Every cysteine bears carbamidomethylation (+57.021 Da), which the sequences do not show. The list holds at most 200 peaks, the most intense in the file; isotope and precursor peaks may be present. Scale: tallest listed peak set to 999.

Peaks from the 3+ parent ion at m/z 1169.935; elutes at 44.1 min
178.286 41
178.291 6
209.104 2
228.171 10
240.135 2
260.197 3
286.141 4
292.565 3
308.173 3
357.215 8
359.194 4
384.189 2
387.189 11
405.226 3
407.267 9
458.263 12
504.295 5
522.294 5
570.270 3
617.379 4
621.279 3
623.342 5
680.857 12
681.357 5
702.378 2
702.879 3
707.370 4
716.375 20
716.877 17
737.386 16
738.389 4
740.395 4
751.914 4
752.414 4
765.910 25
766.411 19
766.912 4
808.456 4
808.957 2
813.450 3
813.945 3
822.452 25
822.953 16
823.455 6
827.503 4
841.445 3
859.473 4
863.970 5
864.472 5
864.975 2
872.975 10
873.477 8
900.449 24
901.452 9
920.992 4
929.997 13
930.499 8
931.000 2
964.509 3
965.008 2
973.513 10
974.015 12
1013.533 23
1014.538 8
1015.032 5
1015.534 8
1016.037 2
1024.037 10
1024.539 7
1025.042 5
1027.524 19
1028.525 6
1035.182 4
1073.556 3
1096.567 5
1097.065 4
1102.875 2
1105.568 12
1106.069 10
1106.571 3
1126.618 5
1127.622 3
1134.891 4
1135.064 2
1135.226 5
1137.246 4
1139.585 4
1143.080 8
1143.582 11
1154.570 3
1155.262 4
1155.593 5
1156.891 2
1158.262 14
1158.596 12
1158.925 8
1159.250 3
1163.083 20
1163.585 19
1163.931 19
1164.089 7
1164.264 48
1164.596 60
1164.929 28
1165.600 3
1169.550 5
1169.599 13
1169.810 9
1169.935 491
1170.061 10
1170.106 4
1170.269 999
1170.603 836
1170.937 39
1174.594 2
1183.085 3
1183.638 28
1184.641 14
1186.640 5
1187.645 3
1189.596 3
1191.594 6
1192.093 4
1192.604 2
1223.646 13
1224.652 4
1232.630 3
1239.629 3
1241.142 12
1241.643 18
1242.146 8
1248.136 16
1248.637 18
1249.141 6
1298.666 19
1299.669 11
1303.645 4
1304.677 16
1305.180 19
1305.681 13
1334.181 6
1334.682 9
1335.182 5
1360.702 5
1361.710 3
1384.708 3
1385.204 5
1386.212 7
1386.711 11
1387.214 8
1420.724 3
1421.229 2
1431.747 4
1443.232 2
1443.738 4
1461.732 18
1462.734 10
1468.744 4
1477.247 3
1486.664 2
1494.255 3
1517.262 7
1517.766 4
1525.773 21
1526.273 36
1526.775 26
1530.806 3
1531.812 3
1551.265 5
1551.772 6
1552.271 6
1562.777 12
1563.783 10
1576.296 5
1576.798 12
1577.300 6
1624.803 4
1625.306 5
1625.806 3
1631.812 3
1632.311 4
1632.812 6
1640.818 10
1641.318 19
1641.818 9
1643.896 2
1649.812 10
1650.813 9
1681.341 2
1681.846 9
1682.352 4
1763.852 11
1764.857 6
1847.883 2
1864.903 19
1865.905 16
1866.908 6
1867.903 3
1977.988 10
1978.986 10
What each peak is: 260.197 -> y2 +IK | 407.267 -> y3 +F | 522.294 -> y4 +D | 623.342 -> y5 +T | 737.386 -> y6 +N | 900.449 -> y7 +Y | 1013.533 -> y8 +L | 1126.618 -> y9 +L | 1183.638 -> y10 +G | 1298.666 -> y11 +D | 1461.732 -> y12 +Y | 1562.777 -> y13 +T | 1649.812 -> y14 +S | 1763.852 -> y15 +N | 1864.903 -> y16 +T | 1977.988 -> y17 +I | 1143.080 -> y20^2 +HAV | 1241.142 -> y22^2 +PV | 1334.181 -> y23^2 +W | 1384.708 -> y24^2 +T | 1477.247 -> y26^2 +NA | 1525.773 -> y27^2 +P | 1576.296 -> y28^2 +T | 1640.818 -> y29^2 +E | 228.171 -> b2 +VK | 357.215 -> b3 +E | 458.263 -> b4 +T | 740.395 -> b7 +PNA | 841.445 -> b8 +T | 1027.524 -> b9 +W | 1223.646 -> b11 +PV | 1360.702 -> b12 +H | 680.857 -> b12^2 | 1431.747 -> b13 +A | 716.375 -> b13^2 | 1530.806 -> b14 +V | 765.910 -> b14^2 | 1643.896 -> b15 +I | 822.452 -> b15^2 | 872.975 -> b16^2 +T | 929.997 -> b17^2 +N | 973.513 -> b18^2 +S | 1024.037 -> b19^2 +T | 1105.568 -> b20^2 +Y | 1163.083 -> b21^2 +D | 1191.594 -> b22^2 +G | 1248.136 -> b23^2 +L | 1304.677 -> b24^2 +L | 1386.212 -> b25^2 +Y | 1443.232 -> b26^2 +N | 1551.265 -> b28^2 +TD | 1624.803 -> b29^2 +F | 1681.341 -> b30^2 +I | 1631.812 -> y14-H2O | 1847.883 -> y16-NH3 | 1232.630 -> y22-NH3^2 | 1468.744 -> y26-NH3^2 | 1517.262 -> y27-NH3^2 | 707.370 -> b13-H2O^2 | 813.450 -> b15-H2O^2 | 863.970 -> b16-H2O^2 | 920.992 -> b17-H2O^2 | 964.509 -> b18-H2O^2 | 1096.567 -> b20-H2O^2 | 1154.570 -> b21-NH3^2 | 1183.085 -> b22-NH3^2 | 1239.629 -> b23-NH3^2 | 1164.264 -> prec-NH3^3 | 1169.935 -> prec^3 | 209.104 -> internal HA | 286.141 -> internal DGL | 308.173 -> internal VHA | 359.194 -> internal KET | 384.189 -> internal TPNA | 405.226 -> internal PVHA | 504.295 -> internal PVHAV | 570.270 -> internal PNATW | 617.379 -> internal PVHAVI | 681.357 -> b12^2 13C | 716.877 -> b13^2 13C | 738.389 -> y6 13C | 766.411 -> b14^2 13C | 766.912 -> b14^2 13C2 | 813.945 -> b15-H2O^2 13C | 822.953 -> b15^2 13C | 823.455 -> b15^2 13C2 | 864.472 -> b16-H2O^2 13C | 864.975 -> b16-H2O^2 13C2 | 873.477 -> b16^2 13C | 901.452 -> y7 13C | 930.499 -> b17^2 13C | 931.000 -> b17^2 13C2 | 965.008 -> b18-H2O^2 13C | 974.015 -> b18^2 13C | 1014.538 -> y8 13C | 1015.534 -> y8 13C2 | 1024.539 -> b19^2 13C | 1025.042 -> b19^2 13C2 | 1028.525 -> b9 13C | 1097.065 -> b20-H2O^2 13C | 1106.069 -> b20^2 13C | 1106.571 -> b20^2 13C2 | 1127.622 -> y9 13C | 1143.582 -> y20^2 13C | 1163.585 -> b21^2 13C | 1164.089 -> b21^2 13C2 | 1164.596 -> prec-NH3^3 13C | 1164.929 -> prec-NH3^3 13C2 | 1170.269 -> prec^3 13C | 1170.603 -> prec^3 13C2 | 1170.937 -> prec^3 13C3 | 1184.641 -> y10 13C | 1192.093 -> b22^2 13C | 1192.604 -> b22^2 13C2 | 1224.652 -> b11 13C | 1241.643 -> y22^2 13C | 1242.146 -> y22^2 13C2 | 1248.637 -> b23^2 13C | 1249.141 -> b23^2 13C2 | 1299.669 -> y11 13C | 1305.180 -> b24^2 13C | 1305.681 -> b24^2 13C2 | 1334.682 -> y23^2 13C | 1335.182 -> y23^2 13C2 | 1361.710 -> b12 13C | 1385.204 -> y24^2 13C | 1386.711 -> b25^2 13C | 1387.214 -> b25^2 13C2 | 1443.738 -> b26^2 13C | 1462.734 -> y12 13C | 1517.766 -> y27-NH3^2 13C | 1526.273 -> y27^2 13C | 1526.775 -> y27^2 13C2 | 1531.812 -> b14 13C | 1551.772 -> b28^2 13C | 1552.271 -> b28^2 13C2 | 1563.783 -> y13 13C | 1576.798 -> y28^2 13C | 1577.300 -> y28^2 13C2 | 1625.306 -> b29^2 13C | 1625.806 -> b29^2 13C2 | 1641.318 -> y29^2 13C | 1641.818 -> y29^2 13C2 | 1650.813 -> y14 13C | 1681.846 -> b30^2 13C | 1682.352 -> b30^2 13C2 | 1764.857 -> y15 13C | 1865.905 -> y16 13C | 1866.908 -> y16 13C2 | 1867.903 -> y16 13C3 | 1978.986 -> y17 13C
Hits:
- VKETPNATWPVHAVITNSTYDGLLYNTDFIK, near certain
PTMs: none
Molecular formula: C161H243N39O49
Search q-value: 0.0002
Measured neutral mass: 3506.783 Da

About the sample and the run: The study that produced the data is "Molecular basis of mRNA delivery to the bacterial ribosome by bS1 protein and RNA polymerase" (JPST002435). Species of origin: Escherichia coli. Conditions of this sample: fraction: peptide SEC fraction 6. Digestion of the proteins employed trypsin. Fragmentation: HCD; instrument: Orbitrap Fusion Lumos.